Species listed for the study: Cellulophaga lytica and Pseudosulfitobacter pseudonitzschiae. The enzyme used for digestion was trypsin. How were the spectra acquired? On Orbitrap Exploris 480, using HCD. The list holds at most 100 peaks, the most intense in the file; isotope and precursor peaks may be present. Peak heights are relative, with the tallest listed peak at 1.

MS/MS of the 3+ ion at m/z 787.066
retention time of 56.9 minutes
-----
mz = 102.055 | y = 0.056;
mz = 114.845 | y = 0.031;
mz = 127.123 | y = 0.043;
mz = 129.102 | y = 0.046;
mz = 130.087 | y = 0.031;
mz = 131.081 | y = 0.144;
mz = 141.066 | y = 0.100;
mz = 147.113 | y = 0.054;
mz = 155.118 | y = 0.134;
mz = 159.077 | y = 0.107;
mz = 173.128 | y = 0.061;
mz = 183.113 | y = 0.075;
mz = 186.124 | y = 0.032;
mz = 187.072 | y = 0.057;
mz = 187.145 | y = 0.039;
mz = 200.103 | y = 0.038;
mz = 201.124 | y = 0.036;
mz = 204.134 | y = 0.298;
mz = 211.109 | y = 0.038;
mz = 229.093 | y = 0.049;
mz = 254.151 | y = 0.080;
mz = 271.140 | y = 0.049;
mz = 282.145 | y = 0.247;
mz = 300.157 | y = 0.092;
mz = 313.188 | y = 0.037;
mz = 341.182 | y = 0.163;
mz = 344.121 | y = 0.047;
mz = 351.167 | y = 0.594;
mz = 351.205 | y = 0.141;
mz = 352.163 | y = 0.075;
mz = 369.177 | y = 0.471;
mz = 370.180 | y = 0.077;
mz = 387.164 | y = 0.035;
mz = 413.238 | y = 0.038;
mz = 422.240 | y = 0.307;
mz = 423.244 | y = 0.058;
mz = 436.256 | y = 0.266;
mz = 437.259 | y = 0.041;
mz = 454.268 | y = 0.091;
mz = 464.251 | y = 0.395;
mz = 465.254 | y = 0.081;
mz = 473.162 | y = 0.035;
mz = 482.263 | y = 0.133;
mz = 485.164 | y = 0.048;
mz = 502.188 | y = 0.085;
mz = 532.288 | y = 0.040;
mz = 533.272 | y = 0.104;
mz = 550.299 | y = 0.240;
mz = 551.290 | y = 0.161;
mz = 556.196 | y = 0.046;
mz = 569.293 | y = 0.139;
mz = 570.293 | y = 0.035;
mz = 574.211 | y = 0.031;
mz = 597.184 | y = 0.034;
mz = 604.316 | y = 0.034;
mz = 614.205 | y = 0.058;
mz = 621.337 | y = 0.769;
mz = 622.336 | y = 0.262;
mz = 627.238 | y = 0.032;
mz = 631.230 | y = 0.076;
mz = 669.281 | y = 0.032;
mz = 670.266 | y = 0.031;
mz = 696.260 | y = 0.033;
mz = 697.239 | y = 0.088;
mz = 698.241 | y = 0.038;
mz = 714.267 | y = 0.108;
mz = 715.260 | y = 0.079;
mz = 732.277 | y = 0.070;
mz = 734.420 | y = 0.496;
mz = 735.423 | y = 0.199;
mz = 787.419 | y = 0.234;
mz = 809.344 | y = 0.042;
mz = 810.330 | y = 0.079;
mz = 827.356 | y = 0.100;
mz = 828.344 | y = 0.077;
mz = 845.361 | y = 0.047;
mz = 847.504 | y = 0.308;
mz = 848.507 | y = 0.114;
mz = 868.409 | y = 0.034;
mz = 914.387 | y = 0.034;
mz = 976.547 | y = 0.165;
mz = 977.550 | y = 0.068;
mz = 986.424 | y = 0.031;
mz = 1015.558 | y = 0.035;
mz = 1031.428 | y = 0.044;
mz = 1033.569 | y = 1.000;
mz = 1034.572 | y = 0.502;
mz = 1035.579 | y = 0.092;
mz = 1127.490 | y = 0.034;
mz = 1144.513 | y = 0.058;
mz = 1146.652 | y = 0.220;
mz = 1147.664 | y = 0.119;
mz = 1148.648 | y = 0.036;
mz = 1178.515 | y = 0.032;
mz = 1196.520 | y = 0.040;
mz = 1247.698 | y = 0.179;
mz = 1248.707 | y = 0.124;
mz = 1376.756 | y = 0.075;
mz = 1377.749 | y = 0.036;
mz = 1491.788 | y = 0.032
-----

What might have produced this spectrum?
[Gln->pyro-Glu]-QVASISANNDETIGELIAQAFGK - 0.99

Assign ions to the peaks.
102.055 [immonium E]; 129.102 [y_1-H2O]; 130.087 [y_1-NH3]; 131.081 [int AS-CO]; 141.066 [int AS-H2O]; 147.113 [y_1]; 159.077 [int AS]; 173.128 [int SI-CO]; 183.113 [a_2]; 186.124 [y_2-H2O]; 187.072 [int GE]; 200.103 [int AQ]; 201.124 [int SI]; 204.134 [y_2]; 211.109 [b_2]; 229.093 [int NN]; 254.151 [a_3]; 271.140 [int AQA]; 282.145 [b_3]; 300.157 [int IGE]; 313.188 [int IAQ]; 341.182 [a_4]; 344.121 [int NND]; 351.167 [b_4-H2O]; 351.205 [y_3]; 369.177 [b_4]; 370.180 [b_4 isotope]; 387.164 [int SANN]; 413.238 [int IGEL]; 422.240 [y_4]; 423.244 [y_4 isotope]; 454.268 [a_5]; 464.251 [b_5-H2O]; 465.254 [b_5-H2O isotope]; 473.162 [int NNDE]; 482.263 [b_5]; 533.272 [y_5-NH3]; 550.299 [y_5]; 569.293 [b_6]; 570.293 [b_6 isotope]; 621.337 [y_6]; 622.336 [y_6 isotope]; 734.420 [y_7]; 735.423 [y_7 isotope]; 847.504 [y_8]; 848.507 [y_8 isotope]; 868.409 [b_9]; 976.547 [y_9]; 977.550 [y_9 isotope]; 1015.558 [y_10-H2O]; 1033.569 [y_10]; 1034.572 [y_10 isotope]; 1035.579 [y_10 2nd isotope]; 1146.652 [y_11]; 1147.664 [y_11 isotope]; 1247.698 [y_12]; 1248.707 [y_12 isotope]; 1376.756 [y_13]; 1377.749 [y_13 isotope]

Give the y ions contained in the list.
y1, y2, y3, y4, y5, y6, y7, y8, y9, y10, y11, y12 and y13.